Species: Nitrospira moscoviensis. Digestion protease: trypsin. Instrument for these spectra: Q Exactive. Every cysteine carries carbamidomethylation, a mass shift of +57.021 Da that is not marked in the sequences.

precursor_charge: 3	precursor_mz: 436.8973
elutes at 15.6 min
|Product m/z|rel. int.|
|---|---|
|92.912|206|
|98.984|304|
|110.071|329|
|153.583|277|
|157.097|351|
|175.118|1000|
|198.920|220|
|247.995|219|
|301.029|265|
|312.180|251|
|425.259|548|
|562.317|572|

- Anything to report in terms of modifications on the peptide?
  Yes, the peptide has oxidation on M5.

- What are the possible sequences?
  VGQTM(ox)TLHIHR
Conf.: 0.99

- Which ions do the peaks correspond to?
  175.118 y1; 312.180 y2; 425.259 y3; 562.317 y4; 157.097 b2; 110.071 imm. H

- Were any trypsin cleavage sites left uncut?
  None.

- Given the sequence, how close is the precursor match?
  The calculated m/z equals 436.8996; accordingly, the error equals -5.2 ppm.